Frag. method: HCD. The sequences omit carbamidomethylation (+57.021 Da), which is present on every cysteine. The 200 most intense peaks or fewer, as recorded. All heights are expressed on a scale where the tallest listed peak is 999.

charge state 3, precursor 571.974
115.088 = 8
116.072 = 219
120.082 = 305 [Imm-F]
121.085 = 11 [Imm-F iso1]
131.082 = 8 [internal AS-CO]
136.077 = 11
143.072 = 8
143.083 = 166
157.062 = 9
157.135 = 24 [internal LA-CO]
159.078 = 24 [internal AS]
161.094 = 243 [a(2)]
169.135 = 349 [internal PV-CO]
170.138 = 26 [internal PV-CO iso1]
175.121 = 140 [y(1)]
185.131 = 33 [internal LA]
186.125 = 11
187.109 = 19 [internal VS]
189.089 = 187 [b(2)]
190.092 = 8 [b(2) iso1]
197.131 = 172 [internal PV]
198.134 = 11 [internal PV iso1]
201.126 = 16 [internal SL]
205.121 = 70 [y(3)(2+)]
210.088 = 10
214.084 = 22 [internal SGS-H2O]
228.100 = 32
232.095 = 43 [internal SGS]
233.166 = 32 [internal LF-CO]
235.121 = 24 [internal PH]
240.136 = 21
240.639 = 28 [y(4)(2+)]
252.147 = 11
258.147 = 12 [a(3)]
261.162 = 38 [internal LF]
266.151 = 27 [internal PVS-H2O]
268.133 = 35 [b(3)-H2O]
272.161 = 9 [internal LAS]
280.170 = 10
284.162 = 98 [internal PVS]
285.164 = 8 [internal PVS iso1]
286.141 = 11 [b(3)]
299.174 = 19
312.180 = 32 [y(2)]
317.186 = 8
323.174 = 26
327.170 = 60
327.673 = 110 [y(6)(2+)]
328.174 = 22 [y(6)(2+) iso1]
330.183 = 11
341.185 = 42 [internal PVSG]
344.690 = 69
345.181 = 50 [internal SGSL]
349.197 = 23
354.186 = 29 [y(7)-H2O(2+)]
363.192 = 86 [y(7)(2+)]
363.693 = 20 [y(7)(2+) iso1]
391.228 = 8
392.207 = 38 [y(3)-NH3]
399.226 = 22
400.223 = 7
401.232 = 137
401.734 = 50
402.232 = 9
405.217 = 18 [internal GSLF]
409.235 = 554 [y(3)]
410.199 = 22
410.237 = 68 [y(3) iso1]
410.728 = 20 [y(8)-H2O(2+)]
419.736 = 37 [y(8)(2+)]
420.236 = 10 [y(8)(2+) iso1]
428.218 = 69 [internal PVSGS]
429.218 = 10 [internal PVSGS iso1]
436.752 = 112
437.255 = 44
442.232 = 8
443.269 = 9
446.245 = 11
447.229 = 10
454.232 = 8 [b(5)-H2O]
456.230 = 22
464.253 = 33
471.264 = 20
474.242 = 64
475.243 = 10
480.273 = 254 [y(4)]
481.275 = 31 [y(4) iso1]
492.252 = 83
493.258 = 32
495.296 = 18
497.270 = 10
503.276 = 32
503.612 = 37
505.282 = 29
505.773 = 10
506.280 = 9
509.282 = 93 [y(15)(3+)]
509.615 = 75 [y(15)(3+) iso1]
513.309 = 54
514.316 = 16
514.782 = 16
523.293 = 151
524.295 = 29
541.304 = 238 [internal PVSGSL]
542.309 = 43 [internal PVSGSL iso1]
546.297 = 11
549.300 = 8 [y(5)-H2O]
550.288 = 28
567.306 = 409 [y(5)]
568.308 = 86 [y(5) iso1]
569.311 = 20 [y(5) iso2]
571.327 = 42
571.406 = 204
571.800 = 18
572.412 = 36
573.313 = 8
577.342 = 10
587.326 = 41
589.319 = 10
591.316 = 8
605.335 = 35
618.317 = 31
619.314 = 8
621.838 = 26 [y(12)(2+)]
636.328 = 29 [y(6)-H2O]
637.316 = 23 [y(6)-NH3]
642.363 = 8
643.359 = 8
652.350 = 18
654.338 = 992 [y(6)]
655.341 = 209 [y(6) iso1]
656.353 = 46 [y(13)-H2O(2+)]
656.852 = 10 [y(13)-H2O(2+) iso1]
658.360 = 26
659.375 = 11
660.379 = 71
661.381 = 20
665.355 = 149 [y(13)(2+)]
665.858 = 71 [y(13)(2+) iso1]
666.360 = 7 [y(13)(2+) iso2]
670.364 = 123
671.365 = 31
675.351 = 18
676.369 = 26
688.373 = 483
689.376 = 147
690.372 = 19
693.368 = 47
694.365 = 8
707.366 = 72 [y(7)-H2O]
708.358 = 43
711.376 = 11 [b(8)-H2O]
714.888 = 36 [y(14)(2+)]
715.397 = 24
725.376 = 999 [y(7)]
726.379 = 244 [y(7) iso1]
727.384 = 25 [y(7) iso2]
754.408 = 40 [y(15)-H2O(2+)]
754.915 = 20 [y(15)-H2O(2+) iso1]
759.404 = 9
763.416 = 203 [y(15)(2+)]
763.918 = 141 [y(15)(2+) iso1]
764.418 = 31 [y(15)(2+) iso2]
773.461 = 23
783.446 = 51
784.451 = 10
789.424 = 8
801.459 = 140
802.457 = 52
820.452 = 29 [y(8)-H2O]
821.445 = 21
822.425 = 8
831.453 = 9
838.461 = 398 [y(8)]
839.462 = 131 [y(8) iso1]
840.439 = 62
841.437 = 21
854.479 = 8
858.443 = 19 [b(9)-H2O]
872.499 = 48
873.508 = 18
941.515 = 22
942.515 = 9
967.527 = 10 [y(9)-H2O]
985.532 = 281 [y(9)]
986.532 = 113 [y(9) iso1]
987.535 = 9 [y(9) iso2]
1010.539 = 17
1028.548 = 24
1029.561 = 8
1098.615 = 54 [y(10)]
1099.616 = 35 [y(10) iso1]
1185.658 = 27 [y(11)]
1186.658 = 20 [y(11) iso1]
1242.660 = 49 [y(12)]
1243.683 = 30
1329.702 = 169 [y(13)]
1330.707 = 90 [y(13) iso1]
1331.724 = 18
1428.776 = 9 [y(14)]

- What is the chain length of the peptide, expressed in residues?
  Its length is 17 residues.

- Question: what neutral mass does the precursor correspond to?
  Neutral mass = 3 × (m/z − 1.00728) = 1712.900 Da.

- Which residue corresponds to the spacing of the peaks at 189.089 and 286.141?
  Subtraction gives 97.052, which matches the residue mass of proline (P) (97.053).

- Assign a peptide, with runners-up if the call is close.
  STPVSGSLFLASSAPHR (confidence 99%)